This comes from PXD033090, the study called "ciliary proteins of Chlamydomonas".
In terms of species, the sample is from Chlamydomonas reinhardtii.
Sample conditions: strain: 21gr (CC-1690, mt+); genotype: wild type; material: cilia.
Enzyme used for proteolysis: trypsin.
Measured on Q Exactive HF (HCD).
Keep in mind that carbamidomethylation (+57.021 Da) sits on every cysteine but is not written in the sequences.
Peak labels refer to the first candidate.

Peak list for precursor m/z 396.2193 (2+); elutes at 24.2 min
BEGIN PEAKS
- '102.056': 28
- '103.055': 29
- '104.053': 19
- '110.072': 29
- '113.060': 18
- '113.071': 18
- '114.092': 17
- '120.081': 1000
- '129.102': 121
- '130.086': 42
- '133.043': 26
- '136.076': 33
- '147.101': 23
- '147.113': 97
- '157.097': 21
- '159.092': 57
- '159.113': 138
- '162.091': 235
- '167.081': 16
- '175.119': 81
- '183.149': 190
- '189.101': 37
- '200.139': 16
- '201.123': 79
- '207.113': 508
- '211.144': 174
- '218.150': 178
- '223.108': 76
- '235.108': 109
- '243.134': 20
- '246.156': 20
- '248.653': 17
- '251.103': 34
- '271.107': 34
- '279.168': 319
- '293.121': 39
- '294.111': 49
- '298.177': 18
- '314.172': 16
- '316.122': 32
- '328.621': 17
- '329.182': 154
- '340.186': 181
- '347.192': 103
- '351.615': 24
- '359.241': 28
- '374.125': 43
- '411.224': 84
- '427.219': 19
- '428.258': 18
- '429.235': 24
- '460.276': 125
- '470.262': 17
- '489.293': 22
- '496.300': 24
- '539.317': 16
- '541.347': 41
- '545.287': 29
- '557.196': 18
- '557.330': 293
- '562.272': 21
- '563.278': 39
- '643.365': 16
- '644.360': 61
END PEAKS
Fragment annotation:
120.081,F immonium
207.113,a2
279.168,y5^2
557.330,y5
183.149,internal PL-28
340.186,internal PLE
218.150,y2
211.144,internal PL
329.182,y3-18
460.276,y4
129.102,y1-18
235.108,b2
347.192,y3
147.113,y1
411.224,internal PLEA
201.123,y2-17
644.360,y6
130.086,y1-17
102.056,E immonium
243.134,internal LE
427.219,internal SPLE
298.177,internal SPL
314.172,y6-17^2
539.317,y5-18
200.139,y2-18
Rank 1: FSPLEAK - 99%
Modified residues: none | Chemical formula: C37H58N8O11 | Theoretical neutral mass: 790.4225 Da | Mass error: +1.9 ppm | Matched intensity: 73% | Cleavages seen: 6 of 6 | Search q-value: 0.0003 | Observed mass: 790.424 Da